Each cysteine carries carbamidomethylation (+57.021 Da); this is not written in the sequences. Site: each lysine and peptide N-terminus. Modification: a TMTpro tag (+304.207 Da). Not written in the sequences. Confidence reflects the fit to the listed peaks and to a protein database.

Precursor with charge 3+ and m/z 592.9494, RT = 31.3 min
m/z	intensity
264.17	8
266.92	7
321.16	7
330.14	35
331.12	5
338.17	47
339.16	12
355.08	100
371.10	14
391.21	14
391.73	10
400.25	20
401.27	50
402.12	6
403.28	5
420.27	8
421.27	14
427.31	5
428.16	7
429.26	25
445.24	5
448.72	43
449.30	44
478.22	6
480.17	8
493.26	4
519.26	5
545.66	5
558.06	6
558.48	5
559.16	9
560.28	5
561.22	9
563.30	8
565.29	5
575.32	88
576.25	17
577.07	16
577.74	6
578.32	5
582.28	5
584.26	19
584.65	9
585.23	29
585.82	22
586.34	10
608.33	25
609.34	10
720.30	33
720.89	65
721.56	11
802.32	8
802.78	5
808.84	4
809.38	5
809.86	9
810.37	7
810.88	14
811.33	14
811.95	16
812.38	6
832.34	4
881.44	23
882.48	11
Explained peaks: 338.17 [y_2 +YR] | 391.21 [y_6++] | 448.72 [y_7++ +D] | 585.23 [y_10++ +ASD] | 493.26 [b_2 +TS] | 608.33 [b_3 +D] | 881.44 [b_6 +ASD] | 720.30 [b_11++] | 802.32 [b_12++ +Y] | 321.16 [y_2-NH3] | 609.34 [b_3 M+1] | 882.48 [b_6 M+1]
Best hit: TSDASDDRTGEYR - 99%
Elemental formula: C65[13C]7H114N20[15N]2O30; Error: +1.0 ppm; Share of listed intensity explained: 24%; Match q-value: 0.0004; Source protein: Fumarate hydratase class II (fumC, A0A291QF94); Order not fixed by the main ion series: T1-S2, A4-D6, R8-E11

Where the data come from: This sample is of Streptomyces formicae origin. Recorded for this sample: material: whole-cell biomass; medium: SFM agar; time: 5 days growth. Protein cleavage by trypsin. The peptide ions were fragmented by CID; the mass spectrometer was Orbitrap Eclipse. MS2 resolution: low (0.5 m/z tolerance).